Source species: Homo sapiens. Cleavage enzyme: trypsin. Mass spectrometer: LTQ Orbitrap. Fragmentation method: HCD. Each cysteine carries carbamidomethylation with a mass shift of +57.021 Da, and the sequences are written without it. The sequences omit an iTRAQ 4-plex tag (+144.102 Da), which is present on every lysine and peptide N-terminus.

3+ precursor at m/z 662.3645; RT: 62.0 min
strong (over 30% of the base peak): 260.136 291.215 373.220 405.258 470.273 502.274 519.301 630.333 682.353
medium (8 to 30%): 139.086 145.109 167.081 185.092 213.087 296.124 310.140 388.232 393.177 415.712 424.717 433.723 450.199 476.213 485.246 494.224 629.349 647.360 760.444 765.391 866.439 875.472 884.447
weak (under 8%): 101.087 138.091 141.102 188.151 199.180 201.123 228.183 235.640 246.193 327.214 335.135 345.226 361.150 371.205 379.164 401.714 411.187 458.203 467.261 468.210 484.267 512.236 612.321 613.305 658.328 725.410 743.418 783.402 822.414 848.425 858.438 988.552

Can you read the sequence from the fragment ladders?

The neutral mass is 1984.072 Da for the 3+ precursor at m/z 662.3645.

The y series goes from the C-terminus, and its starting value is water plus a proton (19.018):
y1 291.215: +272.197 = K(+144.10)
y2 405.258: +114.043 = N
y3 519.301: +114.043 = N
y4 647.360: +128.059 = Q
y5 760.444: +113.084 = L/I
y6 875.472: +115.028 = D
y7 988.552: +113.080 = L/I
What is left from the last y ion to MH+: 996.53 = a stretch of undetermined residues

Reading the b ions from the N-terminus, with a proton (1.007) as the start:
b1 260.136: +259.129 = D with the terminal +144.10
b2 373.220: +113.084 = L/I
b3 470.273: +97.053 = P
b5 682.353: +212.080 = a gap that fits D + P (order open)
b6 783.402: +101.049 = T
b7 884.447: +101.045 = T

Joining the ladders at b 884.447 and y 988.552: 113.09 = L/I

Together the steps give DLP<gap 212.080>TTLLDLQNNK, with each open stretch written as its mass. L is written for L/I.

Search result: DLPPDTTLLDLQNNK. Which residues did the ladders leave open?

PD accounts for the 212.080 gap (calc. 212.080).
The peptide's calculated mass is 1984.072 Da.

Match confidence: 99%
Assignments:
m/z 145.109: cleaved tag
m/z 185.092: int(PD-CO)
m/z 213.087: int(PD)
m/z 260.136: b1
m/z 291.215: y1
m/z 310.140: int(PPD)
m/z 345.226: a2
m/z 373.220: b2
m/z 388.232: y2-NH3
m/z 405.258: y2
m/z 411.187: int(PPDT)
m/z 470.273: b3
m/z 502.274: y3-NH3
m/z 512.236: int(PPDTT)
m/z 519.301: y3
m/z 629.349: y4-H2O
m/z 630.333: y4-NH3
m/z 647.360: y4
m/z 682.353: b5
m/z 743.418: y5-NH3
m/z 760.444: y5
m/z 765.391: b6-H2O
m/z 783.402: b6
m/z 858.438: y6-NH3
m/z 866.439: b7-H2O
m/z 875.472: y6
m/z 884.447: b7
m/z 988.552: y7